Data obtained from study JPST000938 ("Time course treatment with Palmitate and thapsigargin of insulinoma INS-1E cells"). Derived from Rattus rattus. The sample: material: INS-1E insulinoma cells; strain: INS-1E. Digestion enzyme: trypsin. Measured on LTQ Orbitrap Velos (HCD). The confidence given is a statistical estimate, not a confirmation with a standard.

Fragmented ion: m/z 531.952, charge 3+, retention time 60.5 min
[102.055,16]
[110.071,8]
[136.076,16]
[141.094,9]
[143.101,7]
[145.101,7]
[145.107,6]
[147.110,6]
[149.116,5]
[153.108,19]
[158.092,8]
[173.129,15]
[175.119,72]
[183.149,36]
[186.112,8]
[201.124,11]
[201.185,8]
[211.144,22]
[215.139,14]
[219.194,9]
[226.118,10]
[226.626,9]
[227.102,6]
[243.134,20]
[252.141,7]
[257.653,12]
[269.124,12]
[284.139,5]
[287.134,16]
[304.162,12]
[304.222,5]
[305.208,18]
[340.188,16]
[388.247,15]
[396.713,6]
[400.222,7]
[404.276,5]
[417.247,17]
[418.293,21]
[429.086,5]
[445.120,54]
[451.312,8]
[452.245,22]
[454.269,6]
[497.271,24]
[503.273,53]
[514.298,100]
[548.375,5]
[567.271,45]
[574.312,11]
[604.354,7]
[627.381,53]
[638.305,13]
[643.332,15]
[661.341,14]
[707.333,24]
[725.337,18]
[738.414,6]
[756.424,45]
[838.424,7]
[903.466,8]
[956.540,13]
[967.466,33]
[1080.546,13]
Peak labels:
m/z 175.119: y1
m/z 304.162: y2
m/z 417.247: y3
m/z 514.298: y4
m/z 257.653: y4 2+
m/z 627.381: y5
m/z 756.424: y6
m/z 956.540: y8
m/z 452.245: b1
m/z 567.271: b2
m/z 638.305: b3
m/z 725.337: b4
m/z 838.424: b5
m/z 967.466: b6
m/z 1080.546: b7
m/z 158.092: y1-NH3
m/z 287.134: y2-NH3
m/z 400.222: y3-NH3
m/z 497.271: y4-NH3
m/z 738.414: y6-H2O
m/z 503.273: b2-CH4SO
m/z 574.312: b3-CH4SO
m/z 661.341: b4-CH4SO
m/z 707.333: b4-H2O
m/z 903.466: b6-CH4SO
m/z 173.129: internal-SL-CO
m/z 183.149: internal-IP-CO
m/z 201.124: internal-SL
m/z 211.144: internal-IP
m/z 215.139: internal-LE-CO
m/z 243.134: internal-LE
m/z 340.188: internal-EIP
m/z 102.055: immonium E
m/z 305.208: cleaved tag
Best candidate: (itraq8)-M(ox)DASLEIPLER
Estimated probability: 99%
Elemental formula: C61[13C]7H116N17[15N]O23S; Bond coverage: 10 of 10; Order not fixed by the main ion series: none